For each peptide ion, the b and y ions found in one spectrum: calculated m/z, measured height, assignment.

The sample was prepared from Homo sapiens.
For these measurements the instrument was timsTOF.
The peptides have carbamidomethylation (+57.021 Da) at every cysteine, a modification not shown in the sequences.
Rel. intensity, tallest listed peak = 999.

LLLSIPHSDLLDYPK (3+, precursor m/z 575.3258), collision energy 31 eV
407.229 427 y3
431.263 52 b8^2+
544.275 502 y9^2+
592.801 999 y10^2+
635.340 133 y5
649.343 450 y11^2+
692.859 485 y12^2+
748.424 416 y6
749.401 508 y13^2+
805.943 612 y14^2+
863.451 173 y7
950.483 312 y8
1184.595 318 y10

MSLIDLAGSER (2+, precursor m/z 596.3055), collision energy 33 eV
332.164 219 b3
391.194 203 y3
448.215 443 y4
519.252 561 y5
632.336 203 y6
673.359 150 b6
744.396 283 b7
747.363 999 y7
860.447 529 y8
973.531 454 y9
1017.492 320 b10
1060.563 246 y10

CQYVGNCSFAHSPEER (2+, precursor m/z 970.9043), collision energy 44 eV
530.257 138 y4
551.228 999 b4
617.289 659 y5
754.348 819 y6
825.385 638 y7
969.355 383 b8
972.453 776 y8
1059.485 659 y9
1187.461 701 b10
1390.580 308 y12

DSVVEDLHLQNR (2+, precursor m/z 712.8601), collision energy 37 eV
302.135 623 b3
417.220 551 y3
530.305 999 y4
645.273 578 b6
667.363 370 y5
780.448 675 y6
895.416 311 b8
895.474 188 y7
1024.517 136 y8
1123.585 136 y9

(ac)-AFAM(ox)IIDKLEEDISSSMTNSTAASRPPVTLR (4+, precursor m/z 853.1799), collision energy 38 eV
389.251 338 y3
584.844 310 y11^2+
628.359 387 y12^2+
660.331 250 b11^2+
682.425 44 y6
685.381 350 y13^2+
735.905 443 y14^2+
774.387 193 b13^2+
801.425 246 y15^2+
844.941 89 y16^2+
861.419 455 b15^2+
888.457 999 y17^2+
931.973 435 y18^2+
988.515 181 y19^2+

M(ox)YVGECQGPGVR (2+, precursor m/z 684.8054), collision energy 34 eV
410.174 876 b3
485.283 958 y5
596.238 780 b5
773.372 999 y7
959.436 410 y9
1058.505 137 y10

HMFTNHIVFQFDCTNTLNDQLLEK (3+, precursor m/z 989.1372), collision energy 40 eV
373.208 741 y6^2+
384.666 999 b6^2+
389.239 97 y3
486.772 730 y8^2+
502.324 806 y4
628.306 849 b10^2+
630.382 795 y5
759.353 451 b12^2+
839.369 612 b13^2+
859.452 344 y7
881.409 795 b7
889.893 838 b14^2+
972.536 537 y8
1073.584 677 y9
1127.546 526 b9
1187.627 419 y10
1349.152 236 y22^2+
1448.705 537 y12

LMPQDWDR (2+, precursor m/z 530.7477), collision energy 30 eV
290.146 375 y2
476.225 500 y3
585.270 154 b5
591.252 330 y4
719.311 823 y5
771.349 360 b6
816.363 999 y6
947.404 147 y7

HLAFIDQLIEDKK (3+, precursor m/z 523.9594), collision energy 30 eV
251.150 418 b2
275.208 500 y2
322.187 668 b3
390.235 587 y3
413.216 856 b7^2+
469.256 774 b4
519.277 999 y4
582.340 418 b5
632.361 899 y5
660.364 543 y11^2+
697.367 275 b6
745.445 269 y6
825.425 868 b7
873.504 319 y7
938.509 481 b8
1101.615 256 y9